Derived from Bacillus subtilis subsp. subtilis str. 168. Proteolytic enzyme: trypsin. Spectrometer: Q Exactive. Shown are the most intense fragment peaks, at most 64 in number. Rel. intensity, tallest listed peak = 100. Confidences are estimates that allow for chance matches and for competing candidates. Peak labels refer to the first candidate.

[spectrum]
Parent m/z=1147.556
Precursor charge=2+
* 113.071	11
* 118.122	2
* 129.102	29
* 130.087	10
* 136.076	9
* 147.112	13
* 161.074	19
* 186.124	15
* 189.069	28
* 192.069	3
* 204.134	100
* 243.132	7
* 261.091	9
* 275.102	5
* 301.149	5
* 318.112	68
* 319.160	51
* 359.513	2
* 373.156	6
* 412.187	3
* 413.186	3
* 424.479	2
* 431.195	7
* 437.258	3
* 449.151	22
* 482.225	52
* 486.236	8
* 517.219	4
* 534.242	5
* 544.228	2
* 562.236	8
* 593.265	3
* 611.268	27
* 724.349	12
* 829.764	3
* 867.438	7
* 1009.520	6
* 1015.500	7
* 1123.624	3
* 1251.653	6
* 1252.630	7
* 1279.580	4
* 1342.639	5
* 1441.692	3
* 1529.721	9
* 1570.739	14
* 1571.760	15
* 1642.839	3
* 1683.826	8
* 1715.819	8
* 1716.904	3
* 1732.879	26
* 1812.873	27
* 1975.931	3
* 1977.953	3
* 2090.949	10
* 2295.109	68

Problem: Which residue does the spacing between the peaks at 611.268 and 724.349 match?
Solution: The interval measures 113.081 and matches leucine or isoleucine (L/I), residue mass 113.084.

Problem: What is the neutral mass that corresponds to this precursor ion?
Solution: 2293.097 Da, which is the difference m/z − 1.00728 multiplied by 2.

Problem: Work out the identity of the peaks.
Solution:
mz,ion
204.134,y2
318.112,b3
482.225,y4
319.160,y3
129.102,y1-18
189.069,b2
1812.873,b16
611.268,y5
1732.879,y15
449.151,b4
161.074,a2
186.124,y2-18
1570.739,b14
147.112,y1
724.349,y6
2090.949,b18
130.087,y1-17
136.076,immonium Y
261.091,ME internal
562.236,b5
1683.826,b15
1715.819,y15-17
243.132,EI internal
1015.500,b9
1342.639,b12
534.242,a5
301.149,y3-18
1279.580,y11
593.265,y5-18
1975.931,b17
1441.692,b13
544.228,b5-18

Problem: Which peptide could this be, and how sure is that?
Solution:
1) GMEMLPSLRPTEVEIEYDGK (confidence 0.99)

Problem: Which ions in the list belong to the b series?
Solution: b2, b3, b4, b5, b9, b12, b13, b14, b15, b16, b17 and b18.